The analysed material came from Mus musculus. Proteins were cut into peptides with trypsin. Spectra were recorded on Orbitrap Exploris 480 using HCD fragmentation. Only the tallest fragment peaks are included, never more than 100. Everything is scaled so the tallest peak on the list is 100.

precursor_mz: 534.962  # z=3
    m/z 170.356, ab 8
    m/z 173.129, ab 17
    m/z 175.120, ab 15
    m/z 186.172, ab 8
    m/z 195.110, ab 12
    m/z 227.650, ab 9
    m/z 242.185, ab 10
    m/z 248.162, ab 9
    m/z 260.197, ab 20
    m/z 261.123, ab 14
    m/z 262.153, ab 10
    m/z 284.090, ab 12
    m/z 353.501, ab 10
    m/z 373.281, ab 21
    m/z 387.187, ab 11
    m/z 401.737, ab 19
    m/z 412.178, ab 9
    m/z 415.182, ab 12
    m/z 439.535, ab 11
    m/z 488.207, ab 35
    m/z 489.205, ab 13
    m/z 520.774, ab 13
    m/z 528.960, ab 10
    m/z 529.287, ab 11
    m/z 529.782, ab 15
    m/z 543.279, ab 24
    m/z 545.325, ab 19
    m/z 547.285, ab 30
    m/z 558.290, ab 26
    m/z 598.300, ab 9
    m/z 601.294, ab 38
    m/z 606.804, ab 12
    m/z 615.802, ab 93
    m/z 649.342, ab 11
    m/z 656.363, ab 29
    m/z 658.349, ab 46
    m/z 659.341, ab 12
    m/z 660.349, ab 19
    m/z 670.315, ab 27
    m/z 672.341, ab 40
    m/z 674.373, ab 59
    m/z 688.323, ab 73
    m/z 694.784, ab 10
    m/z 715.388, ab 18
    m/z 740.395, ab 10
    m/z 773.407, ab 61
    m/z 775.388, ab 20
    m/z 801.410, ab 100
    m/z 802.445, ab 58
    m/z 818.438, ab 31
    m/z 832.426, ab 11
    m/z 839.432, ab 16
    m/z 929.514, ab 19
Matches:
1) DRSELSLKEGDIIK | almost certain, 99%
Formula: C68H119N19O25; Explained intensity: 56%; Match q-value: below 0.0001; Source protein: Proto-oncogene vav (Vav1, P27870)
Identified fragments:
y2-H2O	242.185
y2	260.197
y3	373.281
y7++	401.737
int EGDI	415.182
b4	488.207
b9-H2O++	520.774
prec-H2O+++	528.960
prec-NH3+++	529.287
b9++	529.782
y5	545.325
b10++	558.290
b5	601.294
b11-H2O++	606.804
b11++	615.802
y6-H2O	656.363
b6-H2O	670.315
b12++	672.341
y6	674.373
b6	688.323
b7	801.410
b8	929.514